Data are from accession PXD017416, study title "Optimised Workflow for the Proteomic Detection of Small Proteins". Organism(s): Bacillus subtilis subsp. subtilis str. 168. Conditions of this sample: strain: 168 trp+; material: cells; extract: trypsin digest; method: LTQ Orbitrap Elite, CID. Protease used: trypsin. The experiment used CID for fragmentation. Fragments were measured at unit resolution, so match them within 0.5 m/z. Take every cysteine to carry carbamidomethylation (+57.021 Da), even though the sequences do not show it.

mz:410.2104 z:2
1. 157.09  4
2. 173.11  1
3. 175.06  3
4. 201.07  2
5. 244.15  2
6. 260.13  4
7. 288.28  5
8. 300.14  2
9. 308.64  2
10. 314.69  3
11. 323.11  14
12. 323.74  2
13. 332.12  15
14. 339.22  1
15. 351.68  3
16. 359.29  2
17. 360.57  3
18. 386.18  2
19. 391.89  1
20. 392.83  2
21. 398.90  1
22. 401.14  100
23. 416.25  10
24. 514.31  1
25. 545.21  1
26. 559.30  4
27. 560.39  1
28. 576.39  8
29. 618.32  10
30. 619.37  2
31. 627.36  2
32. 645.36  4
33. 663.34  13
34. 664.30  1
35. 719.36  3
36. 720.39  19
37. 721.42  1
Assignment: VGSCGAIR, 0.99
Modified residues: only the fixed ones | Chemical formula: C32H58N12O11S | Error: -0.8 ppm | Intensity explained: 80% | Backbone bonds with an ion: 7 of 7 | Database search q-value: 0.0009
Ion assignments:
mz,ion
175.06,y1
288.28,y2
359.29,y3
416.25,y4
576.39,y5
663.34,y6
332.12,y6^2+
720.39,y7
244.15,b3
559.30,y5-NH3
323.11,y6-H2O^2+
351.68,y7-H2O^2+
386.18,b4-H2O
401.14,precursor-H2O^2+
560.39,y5-NH3 isotope
664.30,y6 isotope
721.42,y7 isotope